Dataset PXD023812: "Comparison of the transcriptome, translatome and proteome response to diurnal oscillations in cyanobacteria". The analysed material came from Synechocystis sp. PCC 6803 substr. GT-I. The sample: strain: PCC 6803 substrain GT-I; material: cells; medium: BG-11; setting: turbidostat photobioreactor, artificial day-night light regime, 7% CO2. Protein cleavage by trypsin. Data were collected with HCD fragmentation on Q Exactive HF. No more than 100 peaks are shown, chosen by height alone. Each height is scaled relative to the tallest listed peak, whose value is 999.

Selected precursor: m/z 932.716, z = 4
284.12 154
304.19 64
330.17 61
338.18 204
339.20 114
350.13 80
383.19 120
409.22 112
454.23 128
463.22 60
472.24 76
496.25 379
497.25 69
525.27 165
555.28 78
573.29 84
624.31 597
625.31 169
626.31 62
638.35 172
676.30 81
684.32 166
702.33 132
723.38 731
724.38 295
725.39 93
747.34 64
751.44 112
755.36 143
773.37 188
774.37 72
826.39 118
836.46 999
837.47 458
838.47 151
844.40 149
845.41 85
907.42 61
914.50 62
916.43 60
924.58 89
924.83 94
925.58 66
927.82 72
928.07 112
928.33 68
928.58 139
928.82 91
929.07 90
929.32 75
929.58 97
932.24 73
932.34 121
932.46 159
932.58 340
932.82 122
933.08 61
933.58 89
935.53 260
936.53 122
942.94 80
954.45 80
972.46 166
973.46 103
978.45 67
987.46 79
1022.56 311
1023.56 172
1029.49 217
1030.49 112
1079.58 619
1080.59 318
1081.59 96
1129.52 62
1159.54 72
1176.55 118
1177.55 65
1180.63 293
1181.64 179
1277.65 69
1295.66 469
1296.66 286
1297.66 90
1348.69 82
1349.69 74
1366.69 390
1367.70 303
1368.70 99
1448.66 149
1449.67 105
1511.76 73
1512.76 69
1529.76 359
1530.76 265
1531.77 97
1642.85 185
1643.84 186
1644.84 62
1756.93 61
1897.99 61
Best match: AATLDTEAAQGFANSPDAVAAILYADTGSVLVQSAYR
Match confidence: 99%
Lower-ranked matches: none
PTMs: none
Formula: C163H255N43O57
Calculated mass: 3726.8377 Da
Backbone bonds with an ion: 24 of 36
Source protein: Periplasmic binding protein of ABC transporter for natural amino acids (natB, Q55387)
Organism: Synechocystis sp.
Residues the ladder does not order: A1-D5, A13-S15, P16-V19, A20-I22, Y36-R37
Explained peaks: int(PDA) = 284.12, int(TLD) = 330.17, y2+ = 338.18, b4-H2O+ = 339.20, int(YAD) = 350.13, int(PDAV) = 383.19, y3+ = 409.22, b5-H2O+ = 454.23, int(LYAD) = 463.22, b5+ = 472.24, y4+ = 496.25, y4+ isotope = 497.25, int(PDAVAA) = 525.27, b6-H2O+ = 555.28, b6+ = 573.29, y5+ = 624.31, y5+ isotope = 625.31, y5+ 2nd isotope = 626.31, b7-H2O+ = 684.32, b7+ = 702.33, y6+ = 723.38, y6+ isotope = 724.38, y6+ 2nd isotope = 725.39, b8-H2O+ = 755.36, b8+ = 773.37, b8+ isotope = 774.37, b9-H2O+ = 826.39, y7+ = 836.46, y7+ isotope = 837.47, y7+ 2nd isotope = 838.47, b9+ = 844.40, b9+ isotope = 845.41, y8+ = 935.53, y8+ isotope = 936.53, b10-H2O+ = 954.45, b10+ = 972.46, b10+ isotope = 973.46, y9+ = 1022.56, y9+ isotope = 1023.56, b11+ = 1029.49, b11+ isotope = 1030.49, y10+ = 1079.58, y10+ isotope = 1080.59, y10+ 2nd isotope = 1081.59, b12+ = 1176.55, b12+ isotope = 1177.55, y11+ = 1180.63, y11+ isotope = 1181.64, y12-H2O+ = 1277.65, y12+ = 1295.66, y12+ isotope = 1296.66, y12+ 2nd isotope = 1297.66, y13-H2O+ = 1348.69, y13-H2O+ isotope = 1349.69, y13+ = 1366.69, y13+ isotope = 1367.70, y13+ 2nd isotope = 1368.70, b15+ = 1448.66, b15+ isotope = 1449.67, y14-H2O+ = 1511.76, y14-H2O+ isotope = 1512.76, y14+ = 1529.76, y14+ isotope = 1530.76, y14+ 2nd isotope = 1531.77, y15+ = 1642.85, y15+ isotope = 1643.84, y15+ 2nd isotope = 1644.84, y18+ = 1897.99